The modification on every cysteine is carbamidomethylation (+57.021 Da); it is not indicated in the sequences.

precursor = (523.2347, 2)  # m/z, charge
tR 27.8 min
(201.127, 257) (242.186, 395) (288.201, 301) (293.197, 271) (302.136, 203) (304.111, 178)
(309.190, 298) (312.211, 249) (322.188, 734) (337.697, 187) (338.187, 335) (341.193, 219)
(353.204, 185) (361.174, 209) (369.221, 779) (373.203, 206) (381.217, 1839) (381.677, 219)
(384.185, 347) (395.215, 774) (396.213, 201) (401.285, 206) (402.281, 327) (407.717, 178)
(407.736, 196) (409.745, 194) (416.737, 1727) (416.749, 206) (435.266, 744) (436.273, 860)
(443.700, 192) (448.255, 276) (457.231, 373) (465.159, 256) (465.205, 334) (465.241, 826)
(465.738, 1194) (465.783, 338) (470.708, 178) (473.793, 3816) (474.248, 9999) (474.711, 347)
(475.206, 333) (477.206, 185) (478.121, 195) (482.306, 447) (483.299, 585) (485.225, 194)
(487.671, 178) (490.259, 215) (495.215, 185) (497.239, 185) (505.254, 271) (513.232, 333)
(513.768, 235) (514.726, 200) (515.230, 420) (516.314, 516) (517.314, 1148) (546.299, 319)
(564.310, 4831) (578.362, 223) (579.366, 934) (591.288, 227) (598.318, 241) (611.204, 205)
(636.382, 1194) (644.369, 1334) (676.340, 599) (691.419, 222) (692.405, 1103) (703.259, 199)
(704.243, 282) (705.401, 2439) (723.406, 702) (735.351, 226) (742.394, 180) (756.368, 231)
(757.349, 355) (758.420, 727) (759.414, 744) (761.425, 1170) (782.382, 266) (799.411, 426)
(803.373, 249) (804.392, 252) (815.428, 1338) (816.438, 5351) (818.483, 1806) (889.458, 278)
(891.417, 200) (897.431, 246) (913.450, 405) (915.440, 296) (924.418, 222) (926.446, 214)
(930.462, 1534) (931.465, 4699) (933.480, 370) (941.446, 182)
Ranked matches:
1. DAS[Phospho]KELFR (0.99)
Calculated monoisotopic mass: 1044.4641 Da
Matched intensity: 35%
Bond coverage: 5 of 7
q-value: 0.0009
From protein: HCLS1-binding protein 3 (HS1BP3, Q53T59)
Protein's organism: Homo sapiens
Fragment annotation: y2+ (322.188) | y5-H2O++ (337.697) | y5-NH3++ (338.187) | y6-H3PO4++ (381.217) | b4-H3PO4+ (384.185) | y7-H3PO4++ (416.737) | y3+ (435.266) | p-H3PO4++ (474.248) | b5-H3PO4+ (513.232) | p-NH3++ (514.726) | y4-H2O+ (546.299) | y4+ (564.310) | b5+ (611.204) | y5+ (692.405) | y6-H3PO4+ (761.425) | y7+ (930.462)
Another precursor seems to contribute: LDGNQDLIR, charge 2, m/z 522.28; its peaks: y2+ (288.201) | y3+ (401.285) | y4+ (516.314) | y5+ (644.369) | y7+ (815.428)

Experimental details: Sample source (organism): Homo sapiens. The proteins had been digested by trypsin. The peptides were measured on autoflex.